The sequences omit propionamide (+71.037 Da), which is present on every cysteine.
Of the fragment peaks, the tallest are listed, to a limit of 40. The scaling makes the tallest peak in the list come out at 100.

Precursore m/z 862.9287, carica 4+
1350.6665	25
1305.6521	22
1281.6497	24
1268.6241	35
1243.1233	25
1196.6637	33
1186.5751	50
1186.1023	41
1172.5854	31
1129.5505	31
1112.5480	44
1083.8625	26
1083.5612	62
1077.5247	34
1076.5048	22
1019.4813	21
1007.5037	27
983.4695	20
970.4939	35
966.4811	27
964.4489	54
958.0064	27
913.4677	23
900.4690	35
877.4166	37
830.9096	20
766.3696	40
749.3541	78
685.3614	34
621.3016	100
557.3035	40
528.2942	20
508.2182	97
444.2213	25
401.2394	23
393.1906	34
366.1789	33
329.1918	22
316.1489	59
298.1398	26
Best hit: LSDLYALHGILTN[+0.9840]AGDFLHDGFLSGAQIDM[+15.9949]AR
How sure: 65%
Competing matches: LSDLYALHGILTNAGDFLHDGFLSGAQIDM[+15.9949]AR with an M+1 precursor (15%)
The extra dalton could be deamidation or an isotope peak.
Ions assigned, assuming the first: 621.3016 (y(5)), 508.2182 (y(4)), 749.3541 (y(6)), 316.1489 (b(3)), 964.4489 (y(9)), 1186.5751 (b(22)²⁺), 1112.5480 (y(31)³⁺), 557.3035 (y(5)-CH4SO), 877.4166 (y(8)), 1268.6241 (y(24)²⁺), 970.4939 (b(9)), 1077.5247 (y(10)), 393.1906 (y(3)), 685.3614 (y(6)-CH4SO), 366.1789 (y(6)-H2O²⁺), 1196.6637 (b(11)), 1007.5037 (y(28)³⁺), 298.1398 (b(3)-H2O), 1243.1233 (b(23)²⁺), 1350.6665 (b(26)²⁺), 444.2213 (y(4)-CH4SO), 1281.6497 (y(12)), 913.4677 (b(8)), 1076.5048 (y(20)²⁺), 329.1918 (y(3)-CH4SO), 983.4695 (y(18)²⁺)

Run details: Sample: Bos taurus. Recorded for this sample: strain: German Holstein; material: kidney cortex and medulla; medium: total mixed ration, 15% crude protein. Digestion: trypsin. These spectra were measured on Q Exactive HF.